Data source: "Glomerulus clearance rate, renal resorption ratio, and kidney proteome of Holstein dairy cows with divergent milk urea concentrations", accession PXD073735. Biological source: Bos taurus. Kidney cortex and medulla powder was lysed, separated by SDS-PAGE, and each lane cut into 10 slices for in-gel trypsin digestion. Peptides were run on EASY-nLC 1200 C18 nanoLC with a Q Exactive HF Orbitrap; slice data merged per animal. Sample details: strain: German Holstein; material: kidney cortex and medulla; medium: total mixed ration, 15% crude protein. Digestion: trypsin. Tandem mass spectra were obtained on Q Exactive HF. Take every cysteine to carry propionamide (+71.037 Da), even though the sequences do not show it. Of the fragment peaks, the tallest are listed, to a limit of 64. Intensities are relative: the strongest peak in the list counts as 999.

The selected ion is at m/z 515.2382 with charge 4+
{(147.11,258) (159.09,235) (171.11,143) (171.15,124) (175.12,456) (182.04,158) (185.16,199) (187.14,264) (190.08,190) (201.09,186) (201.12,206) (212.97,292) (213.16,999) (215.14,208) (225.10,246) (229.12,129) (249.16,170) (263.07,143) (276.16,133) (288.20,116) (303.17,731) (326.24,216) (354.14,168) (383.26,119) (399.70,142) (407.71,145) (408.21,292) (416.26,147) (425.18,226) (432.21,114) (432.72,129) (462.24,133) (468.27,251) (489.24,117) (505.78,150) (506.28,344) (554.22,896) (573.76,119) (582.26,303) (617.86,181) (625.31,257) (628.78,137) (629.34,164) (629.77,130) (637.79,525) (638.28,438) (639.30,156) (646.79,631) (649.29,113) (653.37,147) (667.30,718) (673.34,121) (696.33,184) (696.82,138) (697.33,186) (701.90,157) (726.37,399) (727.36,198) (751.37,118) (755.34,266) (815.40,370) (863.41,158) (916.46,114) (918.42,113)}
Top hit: SHEAEIVEGENHTYCIR (prob. 99%)
Mods: only the fixed ones
Chemical formula: C86H132N26O31S
Theoretical neutral mass: 2056.9273 Da
Fragment ions:
213.16  int(IV)
554.22  b5+
667.30  b6+
646.79  y10++
637.79  y10-H2O++
175.12  y1+
638.28  y10-NH3++
582.26  y9++
625.31  y4+
225.10  b2+
425.18  b4+
201.12  int(VE-CO)
185.16  int(IV-CO)
201.09  int(EA)
696.33  y11++
354.14  b3+
863.41  y6+
462.24  y3+
229.12  int(VE)
489.24  y7++
288.20  y2+
432.21  y6++
649.29  b6-H2O+